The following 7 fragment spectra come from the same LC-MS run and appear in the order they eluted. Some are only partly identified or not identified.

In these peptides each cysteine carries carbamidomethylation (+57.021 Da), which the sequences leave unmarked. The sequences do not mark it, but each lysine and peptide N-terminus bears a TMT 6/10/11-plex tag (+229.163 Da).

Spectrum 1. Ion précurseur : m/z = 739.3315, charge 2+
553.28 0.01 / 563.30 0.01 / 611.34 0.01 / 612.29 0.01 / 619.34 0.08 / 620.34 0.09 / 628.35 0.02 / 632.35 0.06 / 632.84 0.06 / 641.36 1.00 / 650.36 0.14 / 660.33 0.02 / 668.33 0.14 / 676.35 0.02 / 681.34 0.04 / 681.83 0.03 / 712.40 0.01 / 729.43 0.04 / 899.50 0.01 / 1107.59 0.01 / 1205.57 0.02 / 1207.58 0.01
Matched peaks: 1205.57 b7-H3PO4, 712.40 b3
Call: YYRS[Phospho]TS[Phospho]RR
Posterior probability: 55%
Also possible: YYRS[Phospho]T[Phospho]SRR - 20%; YYRST[Phospho]S[Phospho]RR - 15%
These differ only in where the modification sits.

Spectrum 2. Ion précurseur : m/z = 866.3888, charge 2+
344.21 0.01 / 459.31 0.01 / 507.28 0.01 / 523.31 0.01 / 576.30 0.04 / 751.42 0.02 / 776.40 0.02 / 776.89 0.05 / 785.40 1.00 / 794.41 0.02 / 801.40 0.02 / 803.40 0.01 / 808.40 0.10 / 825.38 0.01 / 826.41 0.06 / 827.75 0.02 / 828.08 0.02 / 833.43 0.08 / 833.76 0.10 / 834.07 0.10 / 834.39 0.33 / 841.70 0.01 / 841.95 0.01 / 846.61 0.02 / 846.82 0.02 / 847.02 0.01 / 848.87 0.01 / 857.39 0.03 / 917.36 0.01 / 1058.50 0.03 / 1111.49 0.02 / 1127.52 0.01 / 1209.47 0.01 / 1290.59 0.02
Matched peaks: 834.39 precursor-CH4SO++, 576.30 b3-H3PO4, 1058.50 y6, 857.39 precursor-H2O++, 751.42 y4-CH4SO, 1111.49 b7-H3PO4, 1290.59 y8-H3PO4, 1127.52 y7-H3PO4, 507.28 b2, 459.31 y2-CH4SO, 1209.47 b7, 523.31 y2, 344.21 b1, 917.36 b5
Call: NYS[Phospho]NEYEM[Oxidation]K
Posterior probability: 90%
Also possible: none

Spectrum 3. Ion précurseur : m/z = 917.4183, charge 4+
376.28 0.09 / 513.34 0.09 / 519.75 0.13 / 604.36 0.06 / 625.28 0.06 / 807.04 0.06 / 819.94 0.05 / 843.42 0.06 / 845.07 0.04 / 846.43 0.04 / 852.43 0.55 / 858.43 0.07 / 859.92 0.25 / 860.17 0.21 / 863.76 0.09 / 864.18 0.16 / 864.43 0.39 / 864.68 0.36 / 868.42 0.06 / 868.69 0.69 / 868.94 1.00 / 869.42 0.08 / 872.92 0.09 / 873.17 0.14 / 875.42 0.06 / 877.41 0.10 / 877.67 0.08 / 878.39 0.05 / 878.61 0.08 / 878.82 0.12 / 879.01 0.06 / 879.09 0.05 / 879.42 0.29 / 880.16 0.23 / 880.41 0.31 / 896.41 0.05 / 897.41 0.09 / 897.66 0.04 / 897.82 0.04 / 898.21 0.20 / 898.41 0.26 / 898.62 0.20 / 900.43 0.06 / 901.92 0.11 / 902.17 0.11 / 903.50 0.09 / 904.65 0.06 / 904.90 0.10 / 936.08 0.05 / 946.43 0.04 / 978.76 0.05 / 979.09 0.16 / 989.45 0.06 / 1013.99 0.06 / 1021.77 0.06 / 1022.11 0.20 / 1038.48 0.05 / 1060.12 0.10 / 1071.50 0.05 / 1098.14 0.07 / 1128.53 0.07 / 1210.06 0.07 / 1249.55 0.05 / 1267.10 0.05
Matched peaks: 519.75 b7-H3PO4++, 376.28 y1, 513.34 y2, 625.28 b8++, 1013.99 y15++, 1249.55 b8, 1038.48 b7-H3PO4
Call: RESSS[Phospho]S[Phospho]LLYNNNNNNNM[Oxidation]NNINNNIHK
Posterior probability: 15%
Also possible: RESS[Phospho]S[Phospho]SLLYNNNNNNNM[Oxidation]NNINNNIHK - 10%; RES[Phospho]SSS[Phospho]LLYNNNNNNNM[Oxidation]NNINNNIHK - 10%; RESS[Phospho]SS[Phospho]LLYNNNNNNNM[Oxidation]NNINNNIHK - 10%; another sequence or form - 55%
These differ only in where the modification sits.

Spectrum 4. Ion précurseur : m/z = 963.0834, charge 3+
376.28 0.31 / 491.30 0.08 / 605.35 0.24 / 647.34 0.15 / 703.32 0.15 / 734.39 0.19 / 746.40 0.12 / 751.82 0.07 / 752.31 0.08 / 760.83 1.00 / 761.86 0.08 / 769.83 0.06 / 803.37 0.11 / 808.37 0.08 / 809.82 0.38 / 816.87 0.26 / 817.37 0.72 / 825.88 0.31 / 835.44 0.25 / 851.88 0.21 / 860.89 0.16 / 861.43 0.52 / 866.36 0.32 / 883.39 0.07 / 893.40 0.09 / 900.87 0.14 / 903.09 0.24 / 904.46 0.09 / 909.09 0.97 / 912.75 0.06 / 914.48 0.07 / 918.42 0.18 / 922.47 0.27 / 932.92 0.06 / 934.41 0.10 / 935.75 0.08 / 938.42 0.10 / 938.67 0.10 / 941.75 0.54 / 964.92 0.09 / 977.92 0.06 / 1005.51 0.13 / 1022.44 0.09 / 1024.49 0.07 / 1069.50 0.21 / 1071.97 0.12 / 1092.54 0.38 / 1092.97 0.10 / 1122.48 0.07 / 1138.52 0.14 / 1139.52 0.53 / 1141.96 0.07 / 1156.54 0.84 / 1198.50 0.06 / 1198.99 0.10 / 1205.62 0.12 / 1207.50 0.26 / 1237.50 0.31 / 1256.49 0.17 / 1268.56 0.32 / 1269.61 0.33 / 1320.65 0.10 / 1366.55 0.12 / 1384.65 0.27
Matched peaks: 760.83 b11-H3PO4++, 1156.54 y8, 817.37 b12-H3PO4++, 941.75 precursor-CH4SO+++, 1139.52 b8-H3PO4, 861.43 b6-H3PO4, 809.82 b11++, 1092.54 y8-CH4SO, 1269.61 y9, 1268.56 b9-H3PO4, 866.36 b12++, 376.28 y1, 825.88 y12++, 1237.50 b8, 1384.65 y10, 922.47 y6, 1207.50 b19-H3PO4++, 816.87 y12-H2O++, 835.44 y5, 605.35 y3, 1069.50 y7, 734.39 y4, 1256.49 b19++, 860.89 b13-H3PO4++, 647.34 b4-H3PO4, 703.32 b10-H3PO4++, 1138.52 y8-H2O, 900.87 b13-H2O++, 1005.51 y7-CH4SO, 1366.55 b9, 746.40 b5-H3PO4, 1205.62 y9-CH4SO, 1071.97 y16++, 1320.65 y10-CH4SO, 934.41 b14-H3PO4++, 1092.97 b17-H3PO4++, 964.92 y14++, 904.46 y6-H2O, 1022.44 y15++, 491.30 y2, 752.31 b10++, 1024.49 b7-H3PO4, 883.39 y13++, 1141.96 b17++, 1122.48 b7, 932.92 y14-CH4SO++, 977.92 b15-H3PO4++
Call: YQGS[Phospho]VDYDEHDISM[Oxidation]STENDK
Posterior probability: 99%
Also possible: none

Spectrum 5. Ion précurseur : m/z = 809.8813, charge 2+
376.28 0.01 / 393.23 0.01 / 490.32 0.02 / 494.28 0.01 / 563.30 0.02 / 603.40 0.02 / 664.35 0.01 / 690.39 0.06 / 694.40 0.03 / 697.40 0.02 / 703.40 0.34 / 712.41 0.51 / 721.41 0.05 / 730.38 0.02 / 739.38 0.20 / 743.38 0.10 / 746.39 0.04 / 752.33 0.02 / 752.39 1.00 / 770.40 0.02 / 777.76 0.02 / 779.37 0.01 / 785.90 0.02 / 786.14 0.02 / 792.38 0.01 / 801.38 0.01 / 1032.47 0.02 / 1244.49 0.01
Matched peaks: 752.39 y4-H2O, 770.40 y4, 603.40 y3, 490.32 y2, 563.30 b3-H3PO4, 376.28 y1, 494.28 b2, 664.35 b4-H3PO4, 393.23 b1
Call: YTS[Phospho]TSS[Phospho]LNK
Posterior probability: 70%
Also possible: YTSTS[Phospho]S[Phospho]LNK - 15%; YTST[Phospho]SS[Phospho]LNK - 10%
These differ only in where the modification sits.

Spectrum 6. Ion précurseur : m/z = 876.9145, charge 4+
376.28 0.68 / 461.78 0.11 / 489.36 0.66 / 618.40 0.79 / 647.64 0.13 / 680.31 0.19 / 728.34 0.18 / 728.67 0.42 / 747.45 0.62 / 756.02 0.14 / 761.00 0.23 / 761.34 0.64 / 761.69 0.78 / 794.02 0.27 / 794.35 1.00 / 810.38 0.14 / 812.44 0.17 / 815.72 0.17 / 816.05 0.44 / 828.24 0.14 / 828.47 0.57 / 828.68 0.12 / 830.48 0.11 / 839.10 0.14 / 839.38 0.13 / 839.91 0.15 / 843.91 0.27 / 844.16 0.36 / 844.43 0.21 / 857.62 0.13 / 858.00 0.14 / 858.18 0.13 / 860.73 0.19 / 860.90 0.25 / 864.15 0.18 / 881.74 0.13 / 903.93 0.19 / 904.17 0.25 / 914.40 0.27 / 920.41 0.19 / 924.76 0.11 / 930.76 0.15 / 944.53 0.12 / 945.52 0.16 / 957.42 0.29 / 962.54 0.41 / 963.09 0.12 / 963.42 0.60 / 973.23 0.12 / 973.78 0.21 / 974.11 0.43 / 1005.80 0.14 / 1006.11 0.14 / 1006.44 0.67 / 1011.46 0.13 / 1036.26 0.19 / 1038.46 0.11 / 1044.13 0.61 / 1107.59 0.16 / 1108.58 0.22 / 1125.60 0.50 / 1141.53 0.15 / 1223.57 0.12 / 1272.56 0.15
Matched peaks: 618.40 y3, 376.28 y1, 489.36 y2, 747.45 y4, 1125.60 y7, 962.54 y6, 794.02 b15+++, 761.00 b14+++, 1108.58 y7-NH3, 945.52 y6-NH3, 1107.59 y7-H2O, 839.91 y12-H2O++, 1141.53 b15-H3PO4++, 1006.11 b20+++, 944.53 y6-H2O, 963.09 b19+++, 461.78 b4-H3PO4++, 830.48 y5-H2O
Call: KEHS[Phospho]NECFTHNDNEVYNTEELK
Posterior probability: 85%
Also possible: KEHSNECFT[Phospho]HNDNEVYNTEELK - 5%
These differ only in where the modification sits.

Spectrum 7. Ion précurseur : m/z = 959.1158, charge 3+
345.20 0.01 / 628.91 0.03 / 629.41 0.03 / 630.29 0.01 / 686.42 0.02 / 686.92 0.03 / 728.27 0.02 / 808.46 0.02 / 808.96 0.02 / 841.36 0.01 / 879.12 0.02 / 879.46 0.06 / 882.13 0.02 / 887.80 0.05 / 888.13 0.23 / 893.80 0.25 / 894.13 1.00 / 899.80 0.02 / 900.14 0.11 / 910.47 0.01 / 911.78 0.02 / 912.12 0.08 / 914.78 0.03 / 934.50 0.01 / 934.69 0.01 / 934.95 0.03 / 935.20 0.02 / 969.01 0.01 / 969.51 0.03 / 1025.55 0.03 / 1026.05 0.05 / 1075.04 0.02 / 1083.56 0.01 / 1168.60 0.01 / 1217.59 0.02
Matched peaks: 1026.05 y15-H3PO4++ isotope, 629.41 y8++ isotope, 969.51 y14-H3PO4++ isotope, 628.91 y8++, 686.92 y9++ isotope, 1025.55 y15-H3PO4++, 686.42 y9++, 808.96 y11++ isotope, 808.46 y11++, 728.27 b4, 969.01 y14-H3PO4++, 841.36 b5, 630.29 b4-H3PO4, 934.50 y13++, 345.20 b1
Call: DTS[Phospho]DIS[Phospho]HDEDDLVVINRWK
Posterior probability: 55%
Also possible: DT[Phospho]SDIS[Phospho]HDEDDLVVINRWK - 35%
These differ only in where the modification sits.

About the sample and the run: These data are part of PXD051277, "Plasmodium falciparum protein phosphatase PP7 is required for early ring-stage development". The sample was obtained from Plasmodium falciparum 3D7. Experimental condition: strain: 3D7 DiCre PP7-HA:loxP; material: schizonts (saponin-lysed parasite pellet); medium: RPMI 1640 with Albumax II in human erythrocytes; extract: SMOAC phosphopeptide enrichment, basic reversed-phase fractionation; tmt channels: vehicle (DMSO) vs rapamycin-induced PP7 disruption, 5 each; fraction: fraction 4. Proteolysis was carried out with trypsin. Measured on Orbitrap Eclipse (CID).